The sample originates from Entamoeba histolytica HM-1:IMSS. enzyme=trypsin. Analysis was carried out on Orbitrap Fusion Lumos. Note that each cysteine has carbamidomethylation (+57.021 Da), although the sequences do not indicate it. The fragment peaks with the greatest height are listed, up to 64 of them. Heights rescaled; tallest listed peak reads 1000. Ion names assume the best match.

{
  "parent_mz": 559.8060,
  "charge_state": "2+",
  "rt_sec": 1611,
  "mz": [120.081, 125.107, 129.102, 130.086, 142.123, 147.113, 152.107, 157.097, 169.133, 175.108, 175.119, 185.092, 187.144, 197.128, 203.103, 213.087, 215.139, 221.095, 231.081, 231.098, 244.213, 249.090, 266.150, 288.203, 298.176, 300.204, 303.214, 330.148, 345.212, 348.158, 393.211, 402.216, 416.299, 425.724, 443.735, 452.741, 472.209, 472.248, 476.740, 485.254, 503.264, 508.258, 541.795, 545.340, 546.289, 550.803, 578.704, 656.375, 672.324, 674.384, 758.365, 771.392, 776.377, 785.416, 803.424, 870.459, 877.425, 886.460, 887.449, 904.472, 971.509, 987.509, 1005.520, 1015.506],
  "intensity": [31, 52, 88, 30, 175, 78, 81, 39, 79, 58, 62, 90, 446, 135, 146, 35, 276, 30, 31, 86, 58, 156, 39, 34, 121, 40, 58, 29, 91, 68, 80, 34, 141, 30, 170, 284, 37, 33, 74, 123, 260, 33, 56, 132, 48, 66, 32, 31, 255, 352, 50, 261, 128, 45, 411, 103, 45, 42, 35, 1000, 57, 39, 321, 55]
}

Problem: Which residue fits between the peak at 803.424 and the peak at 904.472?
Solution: The separation is 101.048, consistent with threonine (T) at residue mass 101.048.

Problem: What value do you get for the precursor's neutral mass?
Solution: (m/z − 1.00728) × 2 = 1117.597 Da.

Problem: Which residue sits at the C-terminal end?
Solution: That is lysine (K).

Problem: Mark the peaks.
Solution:
147.113: y1 +K
303.214: y2 +R
416.299: y3 +I
545.340: y4 +E
674.384: y5 +E
803.424: y6 +E
402.216: y6²⁺
904.472: y7 +T
452.741: y7²⁺
1005.520: y8 +T
503.264: y8²⁺
215.139: b2 +LT
129.102: y1-H2O
130.086: y1-NH3
656.375: y5-H2O
785.416: y6-H2O
393.211: y6-H2O²⁺
886.460: y7-H2O
887.449: y7-NH3
443.735: y7-H2O²⁺
987.509: y8-H2O
197.128: b2-H2O
298.176: b3-H2O
187.144: a2
550.803: parent-H2O²⁺
175.108: internal TT-CO
185.092: internal TT-H2O
203.103: internal TT
213.087: internal TE-H2O
231.098: internal TE

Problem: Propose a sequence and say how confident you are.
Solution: LTTEEEIRK
Confidence in the match: confident, 99%
Likely co-fragmented peptide: M[+15.9949]TVVLSHCR, 2+, precursor 559.78. Ions: y1 175.119, b2 249.090, b3 348.158, y3 472.209, y5 672.324, y6 771.392, y7 870.459, y8 971.509